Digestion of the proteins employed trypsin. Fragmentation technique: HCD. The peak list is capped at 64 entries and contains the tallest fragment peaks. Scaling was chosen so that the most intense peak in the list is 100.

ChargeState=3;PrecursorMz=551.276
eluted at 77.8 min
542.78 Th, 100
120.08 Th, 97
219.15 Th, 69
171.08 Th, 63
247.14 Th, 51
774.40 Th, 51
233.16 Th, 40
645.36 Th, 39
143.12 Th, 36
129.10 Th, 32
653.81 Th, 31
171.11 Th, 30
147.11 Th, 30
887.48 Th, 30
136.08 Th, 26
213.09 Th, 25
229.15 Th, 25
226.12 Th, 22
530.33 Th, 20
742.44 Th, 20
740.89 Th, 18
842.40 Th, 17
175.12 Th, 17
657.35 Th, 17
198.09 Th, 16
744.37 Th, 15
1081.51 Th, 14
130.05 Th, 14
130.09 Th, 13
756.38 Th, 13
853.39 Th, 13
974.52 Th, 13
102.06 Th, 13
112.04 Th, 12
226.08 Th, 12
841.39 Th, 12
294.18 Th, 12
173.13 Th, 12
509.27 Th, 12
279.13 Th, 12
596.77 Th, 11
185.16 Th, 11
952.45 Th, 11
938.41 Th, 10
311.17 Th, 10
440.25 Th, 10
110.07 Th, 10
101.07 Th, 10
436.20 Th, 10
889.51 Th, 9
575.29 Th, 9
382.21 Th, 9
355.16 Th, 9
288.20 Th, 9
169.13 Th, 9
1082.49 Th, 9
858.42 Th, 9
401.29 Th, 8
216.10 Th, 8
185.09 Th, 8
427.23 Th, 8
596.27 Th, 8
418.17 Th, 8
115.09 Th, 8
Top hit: FVVPQEVYDHYQK, probability 0.99
PTMs: none
Formula: C78H110N18O22
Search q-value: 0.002
Cleavage: one end was not made by the enzyme
Stretches of unproven order: F1-V2, P4-Q5, Y8-D9, H10-Q12
Peak annotations: 101.07: immonium Q | 102.06: immonium E | 110.07: immonium H | 120.08: immonium F | 129.10: y(1)-H2O | 130.09: y(1)-NH3 | 136.08: immonium Y | 147.11: y(1) | 219.15: a(2) | 247.14: b(2) | 355.16: int. PQE | 575.29: y(4) | 596.27: y(9)-H2O 2+ | 596.77: y(9)-NH3 2+ | 653.81: y(10) 2+ | 853.39: y(6) | 952.45: y(7) | 1081.51: y(8)